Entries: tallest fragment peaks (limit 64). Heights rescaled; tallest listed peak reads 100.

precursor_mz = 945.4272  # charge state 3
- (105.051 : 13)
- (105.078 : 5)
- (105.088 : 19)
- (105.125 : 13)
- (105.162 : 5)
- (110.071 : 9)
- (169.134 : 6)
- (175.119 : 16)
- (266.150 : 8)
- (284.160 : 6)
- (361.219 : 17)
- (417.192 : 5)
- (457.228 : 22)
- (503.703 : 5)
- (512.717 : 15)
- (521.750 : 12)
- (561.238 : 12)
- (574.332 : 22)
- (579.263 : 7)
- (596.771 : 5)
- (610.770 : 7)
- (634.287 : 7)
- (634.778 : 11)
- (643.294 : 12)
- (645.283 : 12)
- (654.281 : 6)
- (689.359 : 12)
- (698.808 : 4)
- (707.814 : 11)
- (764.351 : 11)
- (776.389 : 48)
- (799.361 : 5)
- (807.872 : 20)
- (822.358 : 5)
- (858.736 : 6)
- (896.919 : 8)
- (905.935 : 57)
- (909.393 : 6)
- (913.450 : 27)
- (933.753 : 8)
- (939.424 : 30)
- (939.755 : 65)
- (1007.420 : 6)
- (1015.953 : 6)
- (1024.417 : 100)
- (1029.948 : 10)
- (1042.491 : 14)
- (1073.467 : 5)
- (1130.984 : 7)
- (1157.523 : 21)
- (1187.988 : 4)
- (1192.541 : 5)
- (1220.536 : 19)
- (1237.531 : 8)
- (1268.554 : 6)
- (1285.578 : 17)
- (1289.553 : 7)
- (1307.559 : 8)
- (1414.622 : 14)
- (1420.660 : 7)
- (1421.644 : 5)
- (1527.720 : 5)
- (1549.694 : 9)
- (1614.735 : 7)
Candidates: {"MERSGFNSDPVSLEQDEHSDNVSVR": "very high, 99%"}
Chemical formula: C115H180N36O46S | Precursor mass error: +0.9 ppm | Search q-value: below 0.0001
Fragment assignments:
ion	m/z
b9	1024.417
parent-NH3^3	939.755
y16^2	905.935
y7	776.389
parent-H2O^3	939.424
y8	913.450
y8^2	457.228
y5	574.332
y10	1157.523
y14^2	807.872
b11	1220.536
y11	1285.578
y3	361.219
y1	175.119
b9^2	512.717
y9	1042.491
y12	1414.622
y11^2	643.294
b12-H2O^2	645.283
y6	689.359
y9^2	521.750
y11-NH3^2	634.778
y12^2	707.814
y13^2	764.351
b18^2	1029.948
imm H	110.071
b14	1549.694
b22^2	1237.531
y16-H2O^2	896.919
b12	1307.559
PVS-H2O internal	266.150
y14	1614.735
b20^2	1130.984
y10^2	579.263
y11-H2O^2	634.287
b12-H2O	1289.553
b13	1420.660
b11^2	610.770
b8	909.393
y11-NH3	1268.554
b12^2	654.281
PVS internal	284.160
y23^3	858.736
b7	822.358
a11	1192.541
y13	1527.720
b19^2	1073.467
b3	417.192
y14-NH3^2	799.361
b9-H2O^2	503.703
y12-H2O^2	698.808
b21^2	1187.988

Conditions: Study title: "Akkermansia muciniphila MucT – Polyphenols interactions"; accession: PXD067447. Biological source: Akkermansia muciniphila ATCC BAA-835. Protease for the digest: trypsin. Instrument: Orbitrap Exploris 480 (fragmentation by HCD).